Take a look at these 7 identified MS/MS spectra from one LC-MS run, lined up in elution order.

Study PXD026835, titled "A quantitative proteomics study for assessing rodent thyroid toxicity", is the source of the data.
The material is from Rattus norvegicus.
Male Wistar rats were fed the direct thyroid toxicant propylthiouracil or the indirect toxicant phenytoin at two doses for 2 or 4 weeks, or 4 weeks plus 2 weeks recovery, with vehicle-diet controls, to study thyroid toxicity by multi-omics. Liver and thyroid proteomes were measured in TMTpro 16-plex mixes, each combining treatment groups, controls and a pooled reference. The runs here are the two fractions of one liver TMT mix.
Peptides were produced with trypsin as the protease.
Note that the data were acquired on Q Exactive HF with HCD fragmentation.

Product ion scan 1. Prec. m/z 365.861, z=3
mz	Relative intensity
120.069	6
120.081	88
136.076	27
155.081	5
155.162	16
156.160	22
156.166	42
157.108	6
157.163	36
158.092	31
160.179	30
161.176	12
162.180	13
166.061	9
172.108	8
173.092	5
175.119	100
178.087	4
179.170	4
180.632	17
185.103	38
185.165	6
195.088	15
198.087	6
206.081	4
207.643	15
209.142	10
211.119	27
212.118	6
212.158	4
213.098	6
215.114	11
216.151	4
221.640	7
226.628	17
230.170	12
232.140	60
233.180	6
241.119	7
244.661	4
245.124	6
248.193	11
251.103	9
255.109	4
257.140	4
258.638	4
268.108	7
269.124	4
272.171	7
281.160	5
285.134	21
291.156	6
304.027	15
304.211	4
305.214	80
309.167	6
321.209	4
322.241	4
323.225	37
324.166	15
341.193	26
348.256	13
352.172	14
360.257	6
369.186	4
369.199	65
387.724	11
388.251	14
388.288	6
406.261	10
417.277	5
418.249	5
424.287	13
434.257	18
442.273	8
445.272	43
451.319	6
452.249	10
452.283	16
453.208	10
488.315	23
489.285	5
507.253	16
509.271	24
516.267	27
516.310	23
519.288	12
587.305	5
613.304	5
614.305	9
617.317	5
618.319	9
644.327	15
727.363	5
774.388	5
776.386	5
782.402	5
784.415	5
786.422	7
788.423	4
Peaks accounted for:
m/z 120.081: immonium F
m/z 157.108: y1-H2O+
m/z 158.092: y1-NH3+
m/z 175.119: y1+
m/z 185.103: y3++
m/z 215.114: y2-NH3+
m/z 232.140: y2+
m/z 258.638: y4++
m/z 305.214: tag ion
m/z 352.172: y3-NH3+
m/z 369.199: y3+
m/z 445.272: b2-CH4SO+
m/z 452.249: b1+
m/z 509.271: b2+
m/z 516.267: y4+
m/z 516.310: b3-CH4SO+
m/z 587.305: y5+
m/z 644.327: y6+
Leading candidate: [TMTpro]-M[Oxidation]GAFHGR
P(correct): 99%
Mods: a TMTpro tag on the N-terminus and oxidation on M1 | Explained intensity: 43% | Taxon: Rattus norvegicus | Peptide ends: one end was not made by the enzyme | Order not shown by the fragments: none

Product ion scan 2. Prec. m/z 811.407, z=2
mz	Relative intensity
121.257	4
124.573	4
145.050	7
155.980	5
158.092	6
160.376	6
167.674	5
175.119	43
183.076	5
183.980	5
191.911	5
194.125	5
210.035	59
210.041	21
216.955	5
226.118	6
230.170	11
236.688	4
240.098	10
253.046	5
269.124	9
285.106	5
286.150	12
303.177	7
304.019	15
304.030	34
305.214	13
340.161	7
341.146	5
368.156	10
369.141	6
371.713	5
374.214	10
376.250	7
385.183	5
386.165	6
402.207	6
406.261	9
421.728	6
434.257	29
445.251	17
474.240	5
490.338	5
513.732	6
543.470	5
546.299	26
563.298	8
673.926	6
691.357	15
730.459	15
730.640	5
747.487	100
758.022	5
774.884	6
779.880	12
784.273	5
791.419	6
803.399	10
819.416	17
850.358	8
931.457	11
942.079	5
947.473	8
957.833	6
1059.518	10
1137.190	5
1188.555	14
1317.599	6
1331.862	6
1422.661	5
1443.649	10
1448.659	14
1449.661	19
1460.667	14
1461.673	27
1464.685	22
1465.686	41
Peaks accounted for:
m/z 158.092: y1-NH3+
m/z 175.119: y1+
m/z 286.150: y2-NH3+
m/z 303.177: y2+
m/z 305.214: tag ion
m/z 368.156: internal EQQ-H2O
m/z 374.214: y3+
m/z 385.183: internal QQQ
m/z 386.165: internal EQQ
m/z 402.207: y7++
m/z 406.261: a1+
m/z 434.257: b1+
m/z 445.251: y4+
m/z 546.299: y5+
m/z 563.298: b2+
m/z 691.357: b3+
m/z 791.419: a4+
m/z 803.399: y7+
m/z 819.416: b4+
m/z 931.457: y8+
m/z 947.473: b5+
m/z 1059.518: y9+
m/z 1188.555: y10+
Leading candidate: [TMTpro]-EEQQQETAAQR
P(correct): 99%
Mods: a TMTpro tag on the N-terminus | Explained intensity: 32% | Taxon: Rattus norvegicus | Peptide ends: one end was not made by the enzyme | Order not shown by the fragments: none

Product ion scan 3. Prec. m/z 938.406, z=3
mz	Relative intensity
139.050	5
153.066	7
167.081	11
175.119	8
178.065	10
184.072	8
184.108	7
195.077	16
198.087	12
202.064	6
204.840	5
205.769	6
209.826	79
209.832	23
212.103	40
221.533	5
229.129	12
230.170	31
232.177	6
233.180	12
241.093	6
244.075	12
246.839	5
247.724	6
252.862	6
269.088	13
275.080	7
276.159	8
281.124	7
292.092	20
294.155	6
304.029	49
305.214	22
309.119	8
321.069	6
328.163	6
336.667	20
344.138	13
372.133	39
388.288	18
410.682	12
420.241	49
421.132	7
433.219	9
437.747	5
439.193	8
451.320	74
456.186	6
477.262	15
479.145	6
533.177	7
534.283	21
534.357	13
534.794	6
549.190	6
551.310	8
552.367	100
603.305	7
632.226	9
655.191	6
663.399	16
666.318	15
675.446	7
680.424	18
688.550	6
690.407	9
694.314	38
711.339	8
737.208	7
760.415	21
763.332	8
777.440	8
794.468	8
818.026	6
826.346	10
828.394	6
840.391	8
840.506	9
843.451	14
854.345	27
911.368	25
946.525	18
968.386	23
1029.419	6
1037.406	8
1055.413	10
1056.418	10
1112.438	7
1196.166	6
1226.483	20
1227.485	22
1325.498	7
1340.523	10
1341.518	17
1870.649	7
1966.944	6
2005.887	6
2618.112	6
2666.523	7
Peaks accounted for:
m/z 275.080: internal GGC[Carbamidomethyl]
m/z 305.214: tag ion
m/z 372.133: internal PNC[Carbamidomethyl]
m/z 420.241: b1+
m/z 451.320: y1+
m/z 477.262: b2+
m/z 534.283: b3+
m/z 534.357: y2-H2O+
m/z 552.367: y2+
m/z 663.399: y3-NH3+
m/z 666.318: a4+
m/z 680.424: y3+
m/z 694.314: b4+
m/z 777.440: y4-NH3+
m/z 794.468: y4+
m/z 826.346: a5+
m/z 854.345: b5+
m/z 911.368: b6+
m/z 968.386: b7+
m/z 1037.406: b8-H2O+
m/z 1055.413: b8+
m/z 1056.418: b8+ isotope
m/z 1112.438: b9+
m/z 1226.483: b10+
m/z 1227.485: b10+ isotope
m/z 1340.523: b11+
m/z 1341.518: b11+ isotope
Leading candidate: [TMTpro]-DGGC[Carbamidomethyl]C[Carbamidomethyl]GGSGNNPNC[Carbamidomethyl]C[Carbamidomethyl]M[Oxidation]NQTK[TMTpro] via the M+1 peak
P(correct): 85%
Mods: a TMTpro tag on the N-terminus, carbamidomethylation on C4, carbamidomethylation on C5, carbamidomethylation on C14, carbamidomethylation on C15, oxidation on M16 and a TMTpro tag on K20 | Explained intensity: 44% | Taxon: Rattus norvegicus | Order not shown by the fragments: P12-M16

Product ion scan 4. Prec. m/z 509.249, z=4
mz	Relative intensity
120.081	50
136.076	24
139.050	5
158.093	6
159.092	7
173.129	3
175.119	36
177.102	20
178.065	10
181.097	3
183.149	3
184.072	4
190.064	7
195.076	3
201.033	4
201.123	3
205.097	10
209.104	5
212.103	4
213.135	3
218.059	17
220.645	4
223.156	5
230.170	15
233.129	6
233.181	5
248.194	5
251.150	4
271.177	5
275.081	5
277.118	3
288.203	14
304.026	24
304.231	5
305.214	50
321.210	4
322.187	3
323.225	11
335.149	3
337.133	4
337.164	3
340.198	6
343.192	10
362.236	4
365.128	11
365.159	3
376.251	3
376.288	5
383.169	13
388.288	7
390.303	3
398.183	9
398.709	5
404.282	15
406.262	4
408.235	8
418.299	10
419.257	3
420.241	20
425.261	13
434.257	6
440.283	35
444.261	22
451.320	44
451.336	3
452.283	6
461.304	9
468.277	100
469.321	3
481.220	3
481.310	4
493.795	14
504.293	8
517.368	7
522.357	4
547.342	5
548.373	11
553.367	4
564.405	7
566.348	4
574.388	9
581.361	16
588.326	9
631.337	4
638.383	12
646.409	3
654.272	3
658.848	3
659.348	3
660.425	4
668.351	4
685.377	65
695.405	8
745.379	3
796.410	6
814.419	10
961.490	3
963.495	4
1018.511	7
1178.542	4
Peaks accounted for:
m/z 120.081: immonium F
m/z 136.076: immonium Y
m/z 158.093: y1-NH3+
m/z 175.119: y1+
m/z 177.102: internal GF-CO
m/z 190.064: internal GC[Carbamidomethyl]-CO
m/z 205.097: internal GF
m/z 213.135: y3++
m/z 218.059: internal GC[Carbamidomethyl]
m/z 223.156: internal HI-CO
m/z 251.150: internal HI
m/z 271.177: y2-NH3+
m/z 275.081: internal GGC[Carbamidomethyl]
m/z 277.118: internal FE
m/z 288.203: y2+
m/z 305.214: tag ion
m/z 343.192: y5++
m/z 365.128: internal C[Carbamidomethyl]GF
m/z 398.183: internal PYH
m/z 398.709: y6-H2O++
m/z 408.235: y3-NH3+
m/z 425.261: y3+
m/z 440.283: a1+
m/z 468.277: b1+
m/z 553.367: a2+
m/z 581.361: b2+
m/z 588.326: y4+
m/z 638.383: b3+
m/z 668.351: y5-NH3+
m/z 685.377: y5+
m/z 695.405: b4+
m/z 796.410: y6-H2O+
m/z 814.419: y6+
m/z 961.490: y7+
m/z 1018.511: y8+
m/z 1178.542: y9+
Leading candidate: [TMTpro]-YIGGC[Carbamidomethyl]C[Carbamidomethyl]GFEPYHIR via the M+1 peak
P(correct): 99%
Mods: a TMTpro tag on the N-terminus, carbamidomethylation on C5 and carbamidomethylation on C6 | Explained intensity: 58% | Order not shown by the fragments: none

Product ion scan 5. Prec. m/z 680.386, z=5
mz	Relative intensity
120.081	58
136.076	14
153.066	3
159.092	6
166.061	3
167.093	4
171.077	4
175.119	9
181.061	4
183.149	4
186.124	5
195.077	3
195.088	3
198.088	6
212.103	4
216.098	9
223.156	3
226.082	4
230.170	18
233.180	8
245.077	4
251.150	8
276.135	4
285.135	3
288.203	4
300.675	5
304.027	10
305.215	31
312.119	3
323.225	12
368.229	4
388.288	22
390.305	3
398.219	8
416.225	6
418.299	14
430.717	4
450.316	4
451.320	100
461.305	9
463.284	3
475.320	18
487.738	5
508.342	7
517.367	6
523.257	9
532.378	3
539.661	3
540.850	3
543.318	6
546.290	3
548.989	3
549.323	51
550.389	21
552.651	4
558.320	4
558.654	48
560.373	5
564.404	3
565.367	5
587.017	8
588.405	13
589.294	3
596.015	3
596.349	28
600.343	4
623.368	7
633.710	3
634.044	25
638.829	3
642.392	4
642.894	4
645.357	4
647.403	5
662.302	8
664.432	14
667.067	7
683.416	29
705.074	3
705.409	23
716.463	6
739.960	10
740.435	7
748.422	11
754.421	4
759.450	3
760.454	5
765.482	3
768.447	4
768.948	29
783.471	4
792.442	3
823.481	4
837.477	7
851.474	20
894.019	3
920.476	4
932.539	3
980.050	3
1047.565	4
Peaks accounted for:
m/z 120.081: immonium F
m/z 167.093: internal GH-CO
m/z 195.088: internal GH
m/z 198.088: internal NT-H2O
m/z 216.098: internal NT
m/z 223.156: internal HI-CO
m/z 245.077: internal DE
m/z 251.150: internal HI
m/z 276.135: internal FQ
m/z 305.215: tag ion
m/z 390.305: a1+
m/z 418.299: b1+
m/z 451.320: y1+
m/z 475.320: b2+
m/z 532.378: y2-H2O+
m/z 550.389: y2+
m/z 558.654: b10+++
m/z 588.405: b3+
m/z 596.349: b11+++
m/z 634.044: b12+++
m/z 647.403: y3-NH3+
m/z 664.432: y3+
m/z 667.067: b13+++
m/z 705.409: b14+++
m/z 716.463: b4+
m/z 740.435: b8++
m/z 748.422: b15+++
m/z 765.482: y4+
m/z 768.948: b9++
m/z 837.477: b10++
m/z 894.019: b11++
m/z 932.539: b6+
m/z 1047.565: b7+
Leading candidate: [TMTpro]-LGIQTDDK[TMTpro]GHILVDEFQNTNVK[TMTpro] via the M+1 peak
P(correct): 99%
Mods: a TMTpro tag on the N-terminus, a TMTpro tag on K8 and a TMTpro tag on K22 | Explained intensity: 54% | Taxon: Rattus norvegicus | Order not shown by the fragments: T5-D6, F16-N18

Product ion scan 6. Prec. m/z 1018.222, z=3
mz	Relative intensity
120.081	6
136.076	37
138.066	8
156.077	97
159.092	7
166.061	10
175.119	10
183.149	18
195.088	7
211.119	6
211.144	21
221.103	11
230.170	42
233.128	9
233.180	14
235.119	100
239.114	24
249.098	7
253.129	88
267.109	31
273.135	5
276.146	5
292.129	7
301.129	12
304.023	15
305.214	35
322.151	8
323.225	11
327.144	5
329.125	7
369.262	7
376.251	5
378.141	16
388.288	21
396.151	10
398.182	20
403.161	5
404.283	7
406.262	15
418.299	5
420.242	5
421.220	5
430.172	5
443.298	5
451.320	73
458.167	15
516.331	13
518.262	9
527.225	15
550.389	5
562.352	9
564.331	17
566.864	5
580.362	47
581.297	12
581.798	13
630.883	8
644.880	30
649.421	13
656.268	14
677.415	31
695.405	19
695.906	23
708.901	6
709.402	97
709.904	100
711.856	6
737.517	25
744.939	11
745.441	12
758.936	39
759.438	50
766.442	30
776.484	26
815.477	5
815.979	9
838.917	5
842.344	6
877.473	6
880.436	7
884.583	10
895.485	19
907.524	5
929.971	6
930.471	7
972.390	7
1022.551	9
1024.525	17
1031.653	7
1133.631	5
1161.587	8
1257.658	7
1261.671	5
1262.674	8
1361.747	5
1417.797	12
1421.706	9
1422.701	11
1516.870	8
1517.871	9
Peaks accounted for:
m/z 120.081: immonium F
m/z 136.076: immonium Y
m/z 159.092: immonium W
m/z 305.214: tag ion
m/z 369.262: b1++
m/z 378.141: internal HEE-H2O
m/z 396.151: internal HEE
m/z 398.182: internal PYH
m/z 430.172: internal YHE
m/z 451.320: y1+
m/z 516.331: b3++
m/z 527.225: internal PYHE
m/z 562.352: y2-H2O+
m/z 580.362: y2+
m/z 581.297: y6++
m/z 581.798: y6++ isotope
m/z 644.880: b5++
m/z 656.268: internal PYHEE
m/z 709.402: b6++
m/z 709.904: b6++ isotope
m/z 737.517: b1+
m/z 758.936: b7++
m/z 759.438: b7++ isotope
m/z 766.442: y3+
m/z 815.477: b8++
m/z 815.979: b8++ isotope
m/z 842.344: internal PYHEEW
m/z 877.473: y4-H2O+
m/z 884.583: b2+
m/z 895.485: y4+
m/z 1024.525: y5+
m/z 1031.653: b3+
m/z 1161.587: y6+
m/z 1417.797: b6+
m/z 1421.706: y8+
m/z 1422.701: y8+ isotope
m/z 1516.870: b7+
m/z 1517.871: b7+ isotope
Leading candidate: [TMTpro]-K[TMTpro]FFQEEVIPYHEEWEK[TMTpro] via the M+2 peak
P(correct): 99%
Mods: a TMTpro tag on the N-terminus, a TMTpro tag on K1 and a TMTpro tag on K16 | Explained intensity: 48% | Taxon: Rattus norvegicus | Order not shown by the fragments: Q4-E5, P9-Y10

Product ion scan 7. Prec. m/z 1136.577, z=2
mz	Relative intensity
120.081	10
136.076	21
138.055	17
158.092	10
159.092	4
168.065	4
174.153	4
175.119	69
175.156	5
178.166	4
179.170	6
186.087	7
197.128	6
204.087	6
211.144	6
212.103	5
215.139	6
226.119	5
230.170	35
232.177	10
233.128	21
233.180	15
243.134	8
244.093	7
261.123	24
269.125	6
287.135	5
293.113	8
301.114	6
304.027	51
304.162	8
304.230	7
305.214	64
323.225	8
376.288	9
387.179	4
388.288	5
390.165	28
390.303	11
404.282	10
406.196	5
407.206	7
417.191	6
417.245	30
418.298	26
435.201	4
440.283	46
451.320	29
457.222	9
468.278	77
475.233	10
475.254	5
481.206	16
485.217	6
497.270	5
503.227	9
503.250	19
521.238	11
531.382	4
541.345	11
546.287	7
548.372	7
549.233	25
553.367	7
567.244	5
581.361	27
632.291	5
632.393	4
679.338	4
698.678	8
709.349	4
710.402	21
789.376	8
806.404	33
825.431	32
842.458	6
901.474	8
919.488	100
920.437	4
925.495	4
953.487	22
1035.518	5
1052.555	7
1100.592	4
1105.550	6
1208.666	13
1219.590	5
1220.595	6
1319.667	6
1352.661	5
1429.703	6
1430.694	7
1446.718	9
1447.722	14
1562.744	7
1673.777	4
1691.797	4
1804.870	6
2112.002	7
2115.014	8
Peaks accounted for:
m/z 136.076: immonium Y
m/z 158.092: y1-NH3+
m/z 175.119: y1+
m/z 186.087: internal NA
m/z 211.144: internal LP
m/z 215.139: internal LE-CO
m/z 233.128: internal PY-CO
m/z 243.134: internal LE
m/z 244.093: internal DQ
m/z 261.123: internal PY
m/z 287.135: y2-NH3+
m/z 293.113: internal YE
m/z 301.114: internal NAD
m/z 304.162: y2+
m/z 305.214: tag ion
m/z 390.165: internal PYE
m/z 406.196: internal YEI
m/z 417.245: y3+
m/z 440.283: a1+
m/z 468.278: b1+
m/z 503.250: internal LPYE
m/z 546.287: y4+
m/z 553.367: a2+
m/z 581.361: b2+
m/z 632.291: internal PYEIE
m/z 709.349: y5+
m/z 710.402: b3+
m/z 789.376: y6-NH3+
m/z 806.404: y6+
m/z 825.431: b4+
m/z 901.474: y7-H2O+
m/z 919.488: y7+
m/z 925.495: a5+
m/z 953.487: b5+
m/z 1052.555: b6+
m/z 1105.550: y9+
m/z 1219.590: y10+
m/z 1220.595: y10+ isotope
m/z 1352.661: b9+
m/z 1429.703: y12-NH3+
m/z 1430.694: y12-NH3+ isotope
m/z 1446.718: y12+
m/z 1447.722: y12+ isotope
Leading candidate: [TMTpro]-YLEDQVNADLPYEIER via the M+1 peak
P(correct): 99%
Mods: a TMTpro tag on the N-terminus | Explained intensity: 61% | Taxon: Rattus norvegicus | Order not shown by the fragments: A8-D9